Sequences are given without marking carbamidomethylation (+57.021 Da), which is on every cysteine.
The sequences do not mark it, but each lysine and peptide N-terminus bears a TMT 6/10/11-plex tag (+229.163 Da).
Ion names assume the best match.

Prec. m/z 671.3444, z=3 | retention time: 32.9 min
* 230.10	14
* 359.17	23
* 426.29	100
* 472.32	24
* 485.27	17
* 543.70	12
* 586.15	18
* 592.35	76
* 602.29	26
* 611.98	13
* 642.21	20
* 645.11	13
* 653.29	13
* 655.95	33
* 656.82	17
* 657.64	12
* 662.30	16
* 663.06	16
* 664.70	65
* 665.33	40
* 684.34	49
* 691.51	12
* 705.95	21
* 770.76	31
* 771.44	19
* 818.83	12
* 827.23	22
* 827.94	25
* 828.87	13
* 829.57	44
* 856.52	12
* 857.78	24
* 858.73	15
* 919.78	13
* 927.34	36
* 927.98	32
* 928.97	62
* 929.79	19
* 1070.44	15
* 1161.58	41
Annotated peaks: b1 at 359.17, b2 at 472.32, b9^2 at 592.35, y3 at 602.29, b10^2 at 642.21, y11-H2O^2 at 655.95, y11^2 at 664.70, b4 at 684.34, b12^2 at 705.95, y13^2 at 770.76, b5 at 771.44, b14^2 at 818.83, y14^2 at 827.23, y6 at 829.57
Shortlist:
#1 ELPDSSSTDVGAPEK, carrying a sodium ion in place of a proton (+21.982 Da) at an undetermined site: 90%

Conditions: The study's record names Homo sapiens and Mus musculus. Recorded for this sample: material: sorted blood reticulocytes; method: TMT multiplexed, SPS-MS3 with FAIMS; fraction: BPRP fraction 06. Digestion: trypsin. Fragmentation was carried out by CID. MS2 resolution: low (0.5 m/z tolerance).